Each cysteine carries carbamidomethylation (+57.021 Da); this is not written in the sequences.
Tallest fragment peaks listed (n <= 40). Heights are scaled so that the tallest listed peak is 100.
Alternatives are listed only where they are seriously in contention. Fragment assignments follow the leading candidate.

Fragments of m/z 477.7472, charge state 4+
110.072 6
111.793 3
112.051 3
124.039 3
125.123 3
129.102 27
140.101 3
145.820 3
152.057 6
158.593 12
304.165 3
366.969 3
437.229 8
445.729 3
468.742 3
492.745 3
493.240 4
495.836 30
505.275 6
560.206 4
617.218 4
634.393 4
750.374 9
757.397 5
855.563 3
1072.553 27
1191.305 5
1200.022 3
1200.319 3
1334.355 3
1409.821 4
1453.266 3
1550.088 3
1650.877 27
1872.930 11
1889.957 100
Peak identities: 1650.877 = y14; 1072.553 = y9; 437.229 = y7^2+; 505.275 = y13^3+; 110.072 = immonium H; 757.397 = y13^2+; 445.729 = b8-NH3^2+; 492.745 = y8-NH3^2+
Top candidate: EQHEALKAQLEQGRDR (fairly confident)
Modifications: none | Elemental formula: C78H130N28O28 | Theoretical neutral mass: 1906.9609 Da | Matched intensity: 24% | Bond coverage: 4 of 15 | Organism: Escherichia coli | Neutral mass: 1906.960 Da

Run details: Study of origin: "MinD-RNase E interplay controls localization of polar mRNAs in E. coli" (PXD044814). Taxonomy: Escherichia coli. Recorded for this sample: strain: chi1488 (minicell-producing); material: minicells (cell poles); extract: anti-GFP pull-down of MS2-GFP-bound RNA, on-bead tryptic digest. For digestion, trypsin was used. What were the spectra measured on? Q Exactive Plus. These are deconvoluted peaks, so an ion of higher charge, the precursor included, can appear at its 1+ m/z.